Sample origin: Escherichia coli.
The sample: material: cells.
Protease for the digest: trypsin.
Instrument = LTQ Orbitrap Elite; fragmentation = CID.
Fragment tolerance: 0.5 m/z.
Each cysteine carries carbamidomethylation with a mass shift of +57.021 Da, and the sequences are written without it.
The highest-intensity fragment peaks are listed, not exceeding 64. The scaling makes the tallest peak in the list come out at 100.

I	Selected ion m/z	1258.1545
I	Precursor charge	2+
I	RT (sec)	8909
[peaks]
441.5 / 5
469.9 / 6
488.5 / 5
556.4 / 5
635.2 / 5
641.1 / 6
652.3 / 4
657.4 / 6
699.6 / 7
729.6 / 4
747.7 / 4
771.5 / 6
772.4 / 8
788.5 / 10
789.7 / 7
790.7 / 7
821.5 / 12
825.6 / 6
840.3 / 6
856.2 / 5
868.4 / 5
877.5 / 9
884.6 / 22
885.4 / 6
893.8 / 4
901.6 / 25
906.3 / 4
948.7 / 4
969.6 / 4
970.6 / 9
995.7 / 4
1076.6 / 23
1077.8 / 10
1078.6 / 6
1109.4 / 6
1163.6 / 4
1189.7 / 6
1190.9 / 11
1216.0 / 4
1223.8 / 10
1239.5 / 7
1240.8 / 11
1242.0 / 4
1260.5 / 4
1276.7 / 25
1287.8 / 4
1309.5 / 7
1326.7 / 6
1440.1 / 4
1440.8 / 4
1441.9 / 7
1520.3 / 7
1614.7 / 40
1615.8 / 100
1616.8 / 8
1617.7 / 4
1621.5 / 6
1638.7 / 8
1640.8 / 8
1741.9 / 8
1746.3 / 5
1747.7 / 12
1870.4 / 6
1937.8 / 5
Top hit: GAINWDLMPQISIGAAGWTTLGSR 90%
Mods: none; Intensity explained: 35%; Bond coverage: 7 of 23; Source protein: Protease 7 (ompT, P58603); Protein's organism: Escherichia coli; Stretches of unproven order: G1-D6, L7-M8, P9-I11, G14-A15, G17-R24
Explained peaks:
m/z 657.4: b6
m/z 877.5: y8
m/z 884.6: b8-NH3
m/z 885.4: b8-NH3+i
m/z 901.6: b8
m/z 948.7: y9
m/z 970.6: a9
m/z 1076.6: y11
m/z 1077.8: y11+i
m/z 1109.4: b10-NH3
m/z 1189.7: y12
m/z 1239.5: b11
m/z 1276.7: y13
m/z 1326.7: b12
m/z 1614.7: y16
m/z 1638.7: b16